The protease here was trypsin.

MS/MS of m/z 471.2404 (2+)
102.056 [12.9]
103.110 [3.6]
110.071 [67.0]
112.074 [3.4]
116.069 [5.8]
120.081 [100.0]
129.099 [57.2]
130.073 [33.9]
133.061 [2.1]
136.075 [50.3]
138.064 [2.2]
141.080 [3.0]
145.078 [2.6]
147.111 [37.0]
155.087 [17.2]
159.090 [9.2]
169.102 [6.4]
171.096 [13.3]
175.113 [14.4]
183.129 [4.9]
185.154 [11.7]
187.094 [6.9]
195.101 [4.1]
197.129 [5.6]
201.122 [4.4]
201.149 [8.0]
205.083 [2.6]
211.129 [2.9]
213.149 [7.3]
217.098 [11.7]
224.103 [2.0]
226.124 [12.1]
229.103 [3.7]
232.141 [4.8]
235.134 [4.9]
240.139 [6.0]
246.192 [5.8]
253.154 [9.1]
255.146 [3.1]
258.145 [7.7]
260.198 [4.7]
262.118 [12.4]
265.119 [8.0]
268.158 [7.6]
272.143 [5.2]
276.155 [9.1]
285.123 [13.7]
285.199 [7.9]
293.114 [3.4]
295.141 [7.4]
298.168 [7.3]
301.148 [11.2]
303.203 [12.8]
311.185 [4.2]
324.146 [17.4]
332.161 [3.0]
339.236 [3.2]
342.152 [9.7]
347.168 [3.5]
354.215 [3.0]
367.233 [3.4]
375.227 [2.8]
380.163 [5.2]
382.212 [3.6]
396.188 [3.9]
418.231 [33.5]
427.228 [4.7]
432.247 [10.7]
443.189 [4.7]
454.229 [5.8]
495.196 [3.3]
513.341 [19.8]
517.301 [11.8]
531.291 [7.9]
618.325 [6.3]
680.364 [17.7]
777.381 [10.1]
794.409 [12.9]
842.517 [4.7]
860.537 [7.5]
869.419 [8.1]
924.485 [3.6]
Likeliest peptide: FNYVN(+0.98)GVK (almost certain, 99%)
Share of listed intensity explained: 33% | Measured neutral mass: 940.466 Da
Peak assignments: 147.111 is y1+ +K; 303.203 is y3+ +GV; 418.231 is y4+ +N(+0.98); 517.301 is y5+ +V; 680.364 is y6+ +Y; 794.409 is y7+ +N; 262.118 is b2+ +FN; 777.381 is y7-NH3+; 120.081 is imm. F; 136.075 is imm. Y